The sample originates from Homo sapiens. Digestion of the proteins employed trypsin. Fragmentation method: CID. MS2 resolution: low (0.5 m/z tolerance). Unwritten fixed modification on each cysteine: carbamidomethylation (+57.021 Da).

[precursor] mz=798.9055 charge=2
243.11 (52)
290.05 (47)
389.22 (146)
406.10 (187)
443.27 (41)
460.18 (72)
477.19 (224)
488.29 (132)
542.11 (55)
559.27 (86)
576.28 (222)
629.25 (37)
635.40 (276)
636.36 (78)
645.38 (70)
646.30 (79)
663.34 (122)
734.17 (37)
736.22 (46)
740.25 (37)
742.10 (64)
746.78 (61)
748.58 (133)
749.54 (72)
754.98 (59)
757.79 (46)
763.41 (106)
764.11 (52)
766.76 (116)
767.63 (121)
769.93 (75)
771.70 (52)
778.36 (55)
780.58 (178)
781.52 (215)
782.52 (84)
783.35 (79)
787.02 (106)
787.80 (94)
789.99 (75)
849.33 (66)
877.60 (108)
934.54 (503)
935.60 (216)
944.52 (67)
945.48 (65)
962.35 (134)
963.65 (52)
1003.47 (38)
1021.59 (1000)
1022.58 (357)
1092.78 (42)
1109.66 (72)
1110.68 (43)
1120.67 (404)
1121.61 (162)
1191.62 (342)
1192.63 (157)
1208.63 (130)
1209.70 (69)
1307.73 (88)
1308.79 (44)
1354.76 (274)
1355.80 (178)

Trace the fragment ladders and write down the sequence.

The precursor appears at m/z 798.9055 with charge 2+; its neutral mass is 1595.796 Da.

y series, C-terminal residue first, counted from water plus a proton (19.018):
y2 290.05: +271.03 = a gap that may be D + R (this step gives no order)
y4 488.29: +198.24 = a gap that may be P + T, or V + V (this step gives no order)
y5 635.40: +147.11 = F
y6 748.58: +113.18 = L/I
y7 877.60: +129.02 = E
y8 934.54: +56.94 = G
y9 1021.59: +87.05 = S
y10 1120.67: +99.08 = V
y11 1191.62: +70.95 = A
y12 1354.76: +163.14 = Y
Final y -> MH+: 242.04 = a gap that may be E + L/I, or K/Q + N (this step gives no order)

Start at 1.007 (a proton) and follow the b series from the N-terminus:
b2 243.11: +242.10 = a gap that may be E + L/I, or K/Q + N (this step gives no order)
b3 406.10: +162.99 = Y
b4 477.19: +71.09 = A
b5 576.28: +99.09 = V
b6 663.34: +87.06 = S
b? 849.33: +185.99 = a gap that may be W, or A + D, or E + G, or S + V (this step gives no order)
b? 962.35: +113.02 = L/I
b? 1109.66: +147.31 = F
b? 1208.63: +98.97 = V
b? 1307.73: +99.10 = V
Delta (MH+ - H2O - last b): 271.06 = a gap that may be D + R (this step gives no order)

Putting the steps together: <242.10>YAVSGELFVV<271.03>. This is not a full sequence. Leu and Ile weigh the same, so both are written L.

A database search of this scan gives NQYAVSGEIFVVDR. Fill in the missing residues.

242.10 Da is NQ, whose residues add up to 242.102.
271.03 Da is DR, whose residues add up to 271.128.
Whole peptide: calculated 1595.794 Da, measured 1595.796.

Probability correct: 99%
Ion assignments: b2 243.11, y2 290.05, y3 or b3-NH3 389.22, b3 406.10, b4-NH3 460.18, b4 477.19, y4 488.29, b5-NH3 559.27, b5 576.28, y5 635.40, y5 M+1 636.36, b6-H2O 645.38, b6-NH3 646.30, b6 663.34, y13²⁺ 742.10, y6 748.58, y6 M+1 749.54, p-H2O²⁺ 789.99, b8 849.33, y7 877.60, y8 934.54, y8 M+1 935.60, b9-H2O 944.52, b9 962.35, y9-H2O 1003.47, y9 1021.59, y9 M+1 1022.58, b10 1109.66, b10 M+1 1110.68, y10 1120.67, y10 M+1 1121.61, y11 1191.62, y11 M+1 1192.63, b11 1208.63, b11 M+1 1209.70, b12 1307.73, b12 M+1 1308.79, y12 1354.76, y12 M+1 1355.80